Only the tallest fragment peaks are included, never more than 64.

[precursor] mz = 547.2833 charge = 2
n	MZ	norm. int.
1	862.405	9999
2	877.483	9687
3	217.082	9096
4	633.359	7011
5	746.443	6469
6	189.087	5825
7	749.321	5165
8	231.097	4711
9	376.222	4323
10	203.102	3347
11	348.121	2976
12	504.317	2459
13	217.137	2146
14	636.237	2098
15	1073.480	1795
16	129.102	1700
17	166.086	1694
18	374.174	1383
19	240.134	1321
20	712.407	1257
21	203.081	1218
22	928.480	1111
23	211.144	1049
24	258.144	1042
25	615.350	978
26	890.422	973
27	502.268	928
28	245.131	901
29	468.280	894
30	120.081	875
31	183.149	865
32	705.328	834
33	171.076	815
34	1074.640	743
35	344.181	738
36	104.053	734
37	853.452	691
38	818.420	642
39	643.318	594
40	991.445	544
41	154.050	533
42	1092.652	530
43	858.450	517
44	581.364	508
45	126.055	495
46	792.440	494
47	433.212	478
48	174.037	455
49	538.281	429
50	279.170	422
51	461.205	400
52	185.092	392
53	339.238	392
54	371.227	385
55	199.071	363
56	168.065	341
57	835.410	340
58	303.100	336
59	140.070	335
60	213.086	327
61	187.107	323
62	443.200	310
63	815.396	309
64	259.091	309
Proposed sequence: SEMIEKPLF, 99%
PTMs: none
Formula: C50H80N10O15S
Explained intensity: 60%
Bond coverage: 7 of 8
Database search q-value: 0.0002
From protein: Zinc finger protein 106 (ZNF106, Q9H2Y7)
Residues: 372-380
Neutral mass: 1092.552 Da
Order taken from the database: S1-E2
Identified fragments: 166.086: y1 | 279.170: y2 | 376.222: y3 | 504.317: y4 | 633.359: y5 | 746.443: y6 | 877.483: y7 | 217.082: b2 | 348.121: b3 | 461.205: b4 | 815.396: b7 | 928.480: b8 | 615.350: y5-H2O | 199.071: b2-H2O | 189.087: a2 | 433.212: a4 | 538.281: prec-H2O 2+ | 183.149: int PL-CO | 211.144: int PL | 217.137: int MI-CO | 240.134: int EK-H2O | 245.131: int MI | 258.144: int EK | 339.238: int KPL | 371.227: int IEK | 374.174: int EMI | 468.280: int IEKP | 502.268: int MIEK | 104.053: imm. M | 120.081: imm. F

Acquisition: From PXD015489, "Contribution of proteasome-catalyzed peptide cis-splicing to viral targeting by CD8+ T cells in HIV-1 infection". The sample was taken from Homo sapiens. Sample conditions: strain: C8166; material: T cell line cells; treatment: HIV-1 IIIB infection; extract: HLA class I-bound peptides (W6/32 immunoprecipitation). No protease was added before measurement. Spectra were acquired on Orbitrap Fusion Lumos.